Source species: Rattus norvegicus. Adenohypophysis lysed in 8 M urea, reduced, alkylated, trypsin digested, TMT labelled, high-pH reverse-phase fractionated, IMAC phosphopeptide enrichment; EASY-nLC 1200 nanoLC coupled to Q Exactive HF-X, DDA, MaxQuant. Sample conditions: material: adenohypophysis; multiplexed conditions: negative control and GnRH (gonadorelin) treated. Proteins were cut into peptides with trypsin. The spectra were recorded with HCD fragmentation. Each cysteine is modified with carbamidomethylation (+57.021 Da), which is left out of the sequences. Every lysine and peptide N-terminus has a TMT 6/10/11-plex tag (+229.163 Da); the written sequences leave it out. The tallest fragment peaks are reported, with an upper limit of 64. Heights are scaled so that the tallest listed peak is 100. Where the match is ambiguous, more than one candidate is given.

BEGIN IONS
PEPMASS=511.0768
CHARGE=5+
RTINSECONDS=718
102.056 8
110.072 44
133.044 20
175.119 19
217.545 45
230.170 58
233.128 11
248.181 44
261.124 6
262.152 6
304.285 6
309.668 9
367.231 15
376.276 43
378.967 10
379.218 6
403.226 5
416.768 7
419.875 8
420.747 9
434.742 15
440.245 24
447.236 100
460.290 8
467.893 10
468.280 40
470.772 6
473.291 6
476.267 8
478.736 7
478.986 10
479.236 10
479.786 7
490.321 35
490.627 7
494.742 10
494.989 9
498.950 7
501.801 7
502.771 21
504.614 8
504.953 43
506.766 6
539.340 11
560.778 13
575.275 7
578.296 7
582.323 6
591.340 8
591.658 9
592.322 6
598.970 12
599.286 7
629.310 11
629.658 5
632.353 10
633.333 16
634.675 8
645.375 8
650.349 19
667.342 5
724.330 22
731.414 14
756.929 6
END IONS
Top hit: HHNIHTGEKPYECNK
Assignment confidence: 0.99
Alternatives: none in contention
Mods: only the fixed ones
Calculated monoisotopic mass: 2550.3370 Da
Error: +4.2 ppm
Share of listed intensity explained: 37%
Backbone bonds with an ion: 10 of 14
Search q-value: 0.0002
Source protein: Zinc finger protein 260 (Znf260, Q62981)
Residues: 289-303
Protein's organism: Rattus norvegicus
Observed mass: 2550.348 Da
Residues the ladder does not order: H2-N3, T6-E8, P10-Y11
Fragment annotation: 102.056 is immonium E, 110.072 is immonium H, 133.044 is immonium C(cam), 230.170 is tag ion, 309.668 is b3++, 367.231 is b1, 376.276 is y1, 434.742 is b5++, 473.291 is y2-NH3, 490.321 is y2, 504.953 is b9+++, 578.296 is b8++, 591.658 is b11+++, 634.675 is b12+++, 645.375 is internal-TGEK, 650.349 is y3, 731.414 is b4, 756.929 is b9++